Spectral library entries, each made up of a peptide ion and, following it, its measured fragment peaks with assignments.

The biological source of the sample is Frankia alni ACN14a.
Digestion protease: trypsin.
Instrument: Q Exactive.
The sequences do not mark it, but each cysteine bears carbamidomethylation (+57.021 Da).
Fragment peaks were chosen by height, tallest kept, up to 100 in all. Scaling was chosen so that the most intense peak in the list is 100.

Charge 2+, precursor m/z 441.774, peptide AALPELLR
70.066/23 "imm(P)"
72.082/18
74.061/2
84.045/3 "imm(E-H2O)"
84.081/2
86.097/100 "imm(L/I)"
102.055/2 "imm(E)"
110.072/3
112.087/3 "imm(R-NH3)"
115.087/9 "a2"
120.081/6
129.102/2
143.082/15 "b2"
143.118/4
157.133/6 "int. AL-CO"
158.092/2 "y1-NH3"
159.113/2
169.097/2
169.134/2
171.113/2
175.119/17 "y1"
183.149/3 "int. LP-CO"
185.129/3 "int. AL"
185.165/7
187.107/2
199.108/4 "int. PE-CO"
199.180/4 "int. LL-CO"
211.144/7 "int. LP"
213.159/1
227.102/5 "int. PE"
227.175/2 "int. LL"
229.154/6
256.166/5 "b3"
288.204/3 "y2"
305.188/2 "y5-H2O++"
308.686/3
314.195/46 "y5++"
340.187/3 "int. LPE"
370.737/2 "y6++"
371.843/2
377.847/2
401.288/11 "y3"
460.287/2
498.340/2
530.331/10 "y4"
610.356/3 "y5-NH3"
616.365/2
627.383/53 "y5"
656.390/1
740.464/2 "y6"
Chance of being right: 99%

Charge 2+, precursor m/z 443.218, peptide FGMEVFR
70.066/5
72.082/3 "imm(V)"
86.097/4
104.053/22 "imm(M)"
110.072/1
113.071/2
120.081/100 "imm(F)"
132.081/2
158.092/2 "y1-NH3"
161.074/2 "int. GM-CO"
175.119/9 "y1"
177.102/10 "a2"
185.165/2
189.070/2 "int. GM"
205.097/13 "b2"
213.087/1
233.096/2 "int. ME-CO"
261.090/3 "int. ME"
305.161/5 "y2-NH3"
318.111/2 "int. GME"
322.188/5 "y2"
336.139/1 "b3"
337.138/3
393.682/1
404.232/1 "y3-NH3"
421.256/13 "y3"
532.288/2 "y4-H2O"
533.282/1
550.299/19 "y4"
681.340/12 "y5"
738.361/21 "y6"
Chance of being right: 99%

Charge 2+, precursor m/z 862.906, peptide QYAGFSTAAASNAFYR
120.081/55 "imm(F)"
136.076/21 "imm(Y)"
155.082/8
171.113/13
175.119/42 "y1"
177.102/11
199.108/7
202.086/6
205.097/22
219.113/10 "int. AF"
235.107/8 "int. YA"
240.097/8
246.124/32
247.107/45
260.087/6
264.134/66 "a2"
269.125/11
274.119/34 "b2-H2O"
275.098/13
276.134/8 "int. AGF"
292.129/50 "b2"
318.145/13
333.191/8
338.182/10 "y2"
340.198/6
345.156/17 "b3-H2O"
346.139/52 "b3-NH3"
363.167/31 "b3"
368.194/9
370.170/11
375.166/6
389.141/6
402.177/16 "b4-H2O"
403.161/51 "b4-NH3"
404.158/8
407.155/15
411.204/6
420.187/7 "b4"
441.248/6
445.171/9
456.243/5
462.198/13
469.241/6
480.258/20
485.251/10 "y3"
506.269/7
521.253/9
522.237/22
549.247/8 "b5-H2O"
550.230/23 "b5-NH3"
551.226/6
556.290/8 "y4"
595.287/9
624.796/8
636.287/6
637.267/7 "b6-NH3"
670.334/9 "y5"
757.364/36 "y6"
780.363/36
782.370/12
791.334/5
812.407/6
828.399/51 "y7"
829.123/8
845.383/6
853.900/47 "parent-H2O++"
860.419/5
897.389/7
899.437/78 "y8"
901.455/6
943.427/39
968.432/11
969.435/12
970.473/66 "y9"
974.521/6
1009.543/10
1010.041/20
1059.075/20
1059.576/50
1071.523/55 "y10"
1074.463/14
1081.517/7
1082.515/12
1109.113/16
1109.600/8
1122.533/13
1131.488/24
1140.543/6 "y11-H2O"
1141.537/7 "y11-NH3"
1158.555/100 "y11"
1166.140/11
1188.510/62
1194.648/27
1237.610/6
1238.609/9
1305.626/20 "y12"
1307.598/5
1319.558/16
1362.646/52 "y13"
1433.682/60 "y14"
Chance of being right: 99%

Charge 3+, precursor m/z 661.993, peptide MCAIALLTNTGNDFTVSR
149.074/36
157.134/13 "int. AI-CO"
158.092/4 "y1-NH3"
159.091/4
171.076/6
175.090/4
175.119/21 "y1"
185.129/23 "int. AI"
188.103/6 "int. TN-CO"
197.128/7 "int. LT-H2O"
198.088/8 "int. TN-H2O"
199.071/4
199.180/4 "int. LL-CO"
201.069/7
204.080/7 "int. CA-CO"
215.139/7 "int. LT"
215.334/5
216.098/25 "int. TN"
227.175/2 "int. LL"
232.075/13 "int. CA"
245.125/9 "y2-NH3"
253.192/4
255.108/4
256.165/24 "int. AIA"
262.151/33 "y2"
264.083/11 "a2"
272.105/27
273.115/5
275.052/11
292.078/43 "b2"
298.213/13 "int. IAL"
299.135/4 "int. TNT-H2O"
317.147/5 "int. TNT"
325.188/10
341.254/6
343.145/2
345.159/24 "int. CAI"
361.219/21 "y3"
363.116/53 "b3"
369.249/14 "int. AIAL"
388.143/5
399.258/4 "int. ALLT"
416.196/22 "int. CAIA"
428.724/5
431.178/5
434.152/9
438.270/5
448.205/6 "a4"
454.210/5
456.226/5
462.268/40 "y4"
476.199/16 "b4"
489.737/7 "y9-H2O++"
501.282/5
502.210/6
519.242/7 "a5"
524.246/2
529.281/18
544.261/8
546.757/7 "y10-H2O++"
547.238/41 "b5"
567.295/2
588.769/2
589.277/6
591.323/4 "y5-H2O"
597.282/6 "y11-H2O++"
597.776/6 "y11-NH3++"
609.336/70 "y5"
615.301/9
632.330/14 "a6"
642.360/7
645.312/5
654.318/2 "y12-NH3++"
660.321/43 "b6"
707.348/2
724.364/36 "y6"
773.411/8 "b7"
784.464/4
821.379/5 "y7-NH3"
838.407/36 "y7"
877.422/2 "y8-H2O"
878.407/10 "y8-NH3"
895.427/100 "y8"
978.473/9 "y9-H2O"
979.459/8
996.476/52 "y9"
1075.482/2
1092.510/15 "y10-H2O"
1093.499/30 "y10-NH3"
1110.520/35 "y10"
1176.539/6
1177.513/4
1193.552/14 "y11-H2O"
1194.544/32 "y11-NH3"
1211.566/19 "y11"
1213.563/3
1289.608/5
1306.647/8 "y12-H2O"
1307.625/11 "y12-NH3"
1491.746/2 "y14-NH3"
Chance of being right: 99%